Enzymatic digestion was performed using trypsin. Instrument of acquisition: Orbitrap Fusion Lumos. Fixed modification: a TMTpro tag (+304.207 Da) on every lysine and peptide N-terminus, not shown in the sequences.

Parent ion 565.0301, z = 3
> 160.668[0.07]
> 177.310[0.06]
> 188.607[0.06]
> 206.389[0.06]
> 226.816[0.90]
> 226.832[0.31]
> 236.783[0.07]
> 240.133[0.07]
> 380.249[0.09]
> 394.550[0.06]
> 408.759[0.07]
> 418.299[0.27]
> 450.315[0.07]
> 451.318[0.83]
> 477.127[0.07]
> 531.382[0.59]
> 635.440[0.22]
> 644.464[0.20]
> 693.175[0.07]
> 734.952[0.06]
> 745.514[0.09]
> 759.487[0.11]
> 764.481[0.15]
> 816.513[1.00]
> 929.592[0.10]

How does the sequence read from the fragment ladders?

Precursor: m/z 565.0301; charge: 3+; neutral mass: 1692.068 Da.

Starting from water plus a proton (19.018), the y series reads from the C-terminus:
y1 451.318: +432.300 = K(+304.21)
y3 635.440: +184.122 = a gap that could be A + L/I
y4 764.481: +129.041 = E
Whole peptide (MH+) minus the last y ion: 928.59 = a gap, left open

Starting from a proton (1.007), the b series reads from the N-terminus:
b1 418.299: +417.292 = L/I with the terminal +304.21
b2 531.382: +113.083 = L/I
b3 644.464: +113.082 = L/I
b4 759.487: +115.023 = D
b5 816.513: +57.026 = G
b6 929.592: +113.079 = L/I

What the steps support is LLLDGLE<184.122>K; they leave the rest open. Each L may be isoleucine.

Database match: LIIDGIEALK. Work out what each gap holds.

The gap of 184.122 is AL, calculated 184.121.
Its calculated mass is 1692.068 Da, and the precursor gives 1692.068.

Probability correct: 99%
Annotated peaks: 418.299 = b1 | 451.318 = y1 | 531.382 = b2 | 635.440 = y3 | 644.464 = b3 | 759.487 = b4 | 764.481 = y4 | 816.513 = b5 | 929.592 = b6